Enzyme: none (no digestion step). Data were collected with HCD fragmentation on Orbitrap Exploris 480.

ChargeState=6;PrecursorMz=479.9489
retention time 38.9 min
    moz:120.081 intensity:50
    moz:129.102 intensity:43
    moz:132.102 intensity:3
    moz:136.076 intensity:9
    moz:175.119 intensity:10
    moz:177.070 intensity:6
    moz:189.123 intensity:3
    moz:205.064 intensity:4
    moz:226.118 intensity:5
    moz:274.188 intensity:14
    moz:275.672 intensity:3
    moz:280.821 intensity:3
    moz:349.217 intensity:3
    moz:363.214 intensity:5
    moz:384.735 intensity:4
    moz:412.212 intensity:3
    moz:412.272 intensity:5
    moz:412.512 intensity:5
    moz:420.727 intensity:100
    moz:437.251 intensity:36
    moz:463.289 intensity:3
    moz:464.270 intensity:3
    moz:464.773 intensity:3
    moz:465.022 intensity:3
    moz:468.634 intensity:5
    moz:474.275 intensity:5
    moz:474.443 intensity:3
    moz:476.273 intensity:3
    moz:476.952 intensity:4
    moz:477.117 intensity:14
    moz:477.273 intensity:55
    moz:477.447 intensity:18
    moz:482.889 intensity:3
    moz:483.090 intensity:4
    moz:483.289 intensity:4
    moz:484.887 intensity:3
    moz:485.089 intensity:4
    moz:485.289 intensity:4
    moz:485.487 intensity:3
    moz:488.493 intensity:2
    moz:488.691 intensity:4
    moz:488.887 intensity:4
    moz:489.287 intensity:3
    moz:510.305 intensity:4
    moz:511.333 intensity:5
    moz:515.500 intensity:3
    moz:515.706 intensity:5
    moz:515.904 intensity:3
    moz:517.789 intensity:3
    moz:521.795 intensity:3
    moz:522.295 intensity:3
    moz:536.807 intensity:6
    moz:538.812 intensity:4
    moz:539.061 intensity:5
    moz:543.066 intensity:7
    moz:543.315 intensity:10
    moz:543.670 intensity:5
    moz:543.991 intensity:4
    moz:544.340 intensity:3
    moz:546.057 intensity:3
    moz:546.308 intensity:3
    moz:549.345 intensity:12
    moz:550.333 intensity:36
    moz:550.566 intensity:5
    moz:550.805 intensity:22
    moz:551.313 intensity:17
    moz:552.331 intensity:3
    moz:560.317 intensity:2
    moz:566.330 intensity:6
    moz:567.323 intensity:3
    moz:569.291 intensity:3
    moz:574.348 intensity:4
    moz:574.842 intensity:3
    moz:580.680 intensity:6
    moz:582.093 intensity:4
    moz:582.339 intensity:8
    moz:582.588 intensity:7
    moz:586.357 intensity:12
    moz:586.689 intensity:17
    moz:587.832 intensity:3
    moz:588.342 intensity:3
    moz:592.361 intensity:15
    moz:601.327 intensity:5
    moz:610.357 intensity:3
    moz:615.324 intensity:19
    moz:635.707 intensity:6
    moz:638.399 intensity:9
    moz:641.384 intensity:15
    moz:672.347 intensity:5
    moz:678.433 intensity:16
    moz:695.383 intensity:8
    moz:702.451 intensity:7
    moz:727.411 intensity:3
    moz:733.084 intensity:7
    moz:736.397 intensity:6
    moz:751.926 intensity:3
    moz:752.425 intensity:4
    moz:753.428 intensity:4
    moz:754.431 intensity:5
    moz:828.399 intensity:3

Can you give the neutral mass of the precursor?
2873.650 Da, calculated as (m/z − 1.00728) × 6.

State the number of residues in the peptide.
A total of 23 residues.

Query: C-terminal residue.
Arginine [R].

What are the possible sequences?
PRRAPFDLFENKKKKNNIKLYVR [99%]

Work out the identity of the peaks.
y1 +R (175.119); y2 +V (274.188); y3 +Y (437.251); y4 +L (550.333); y4^2+ (275.672); y5 +K (678.433); y8^2+ +NNI (510.305); y9^2+ +K (574.348); y10^2+ +K (638.399); y11^2+ +K (702.451); y11^3+ (468.634); y12^3+ +K (511.333); y13^3+ +N (549.345); y14^3+ +E (592.361); y15^3+ +F (641.384); b6^2+ (363.214); b7^2+ +D (420.727); b7^3+ (280.821); b8^2+ +L (477.273); b9^2+ +F (550.805); b10^2+ +E (615.324); b11^2+ +N (672.347); b12^2+ +K (736.397); b17^3+ (695.383); b18^3+ +I (733.084); b4-H2O (463.289); b4-NH3 (464.270); b7-NH3^2+ (412.212); p-H2O^6+ (476.952); p-NH3^6+ (477.117); imm(F) (120.081); imm(Y) (136.076)

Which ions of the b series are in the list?
b6, b7, b8, b9, b10, b11, b12, b17 and b18.

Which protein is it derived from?
Heat shock protein HSP 90-beta (HSP90AB1, P08238, Homo sapiens), residues 336 to 358 (not unique: other genes encoding it, 1).

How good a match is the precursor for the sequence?
The error is -0.2 ppm, given a calculated m/z of 479.9490.